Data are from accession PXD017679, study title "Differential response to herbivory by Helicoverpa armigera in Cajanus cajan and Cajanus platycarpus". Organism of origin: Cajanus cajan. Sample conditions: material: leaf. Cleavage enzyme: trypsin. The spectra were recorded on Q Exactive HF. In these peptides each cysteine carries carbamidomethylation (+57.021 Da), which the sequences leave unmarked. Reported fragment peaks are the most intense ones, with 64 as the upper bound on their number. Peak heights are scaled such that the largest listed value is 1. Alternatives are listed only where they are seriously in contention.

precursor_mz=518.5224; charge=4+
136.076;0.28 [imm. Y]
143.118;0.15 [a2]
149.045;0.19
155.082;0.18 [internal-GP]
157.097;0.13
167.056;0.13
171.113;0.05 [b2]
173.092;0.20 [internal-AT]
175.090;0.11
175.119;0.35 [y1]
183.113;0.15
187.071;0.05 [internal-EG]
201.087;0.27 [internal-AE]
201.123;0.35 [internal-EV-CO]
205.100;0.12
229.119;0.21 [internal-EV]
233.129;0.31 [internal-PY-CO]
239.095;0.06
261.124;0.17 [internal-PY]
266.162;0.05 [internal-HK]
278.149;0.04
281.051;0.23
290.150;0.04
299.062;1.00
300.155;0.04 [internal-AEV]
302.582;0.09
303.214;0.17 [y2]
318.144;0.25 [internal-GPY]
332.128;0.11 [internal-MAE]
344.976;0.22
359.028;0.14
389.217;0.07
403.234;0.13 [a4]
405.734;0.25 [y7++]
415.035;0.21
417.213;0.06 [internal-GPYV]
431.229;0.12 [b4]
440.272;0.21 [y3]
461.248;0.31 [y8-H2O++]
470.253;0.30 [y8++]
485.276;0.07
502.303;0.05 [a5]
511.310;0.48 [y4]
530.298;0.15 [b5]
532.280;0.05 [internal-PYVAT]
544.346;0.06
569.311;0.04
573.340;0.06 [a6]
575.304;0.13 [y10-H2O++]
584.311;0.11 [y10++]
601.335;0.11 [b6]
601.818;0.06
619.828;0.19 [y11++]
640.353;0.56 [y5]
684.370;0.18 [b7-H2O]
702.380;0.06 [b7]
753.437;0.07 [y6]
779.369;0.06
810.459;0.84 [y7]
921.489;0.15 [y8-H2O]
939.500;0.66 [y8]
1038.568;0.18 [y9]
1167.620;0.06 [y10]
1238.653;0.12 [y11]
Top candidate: LGPYVATMAEVEGLEAHKR
P(correct): 99%
Next best: none in contention
Modified residues: none | Error: +1.8 ppm | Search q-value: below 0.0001 | Neutral mass: 2070.060 Da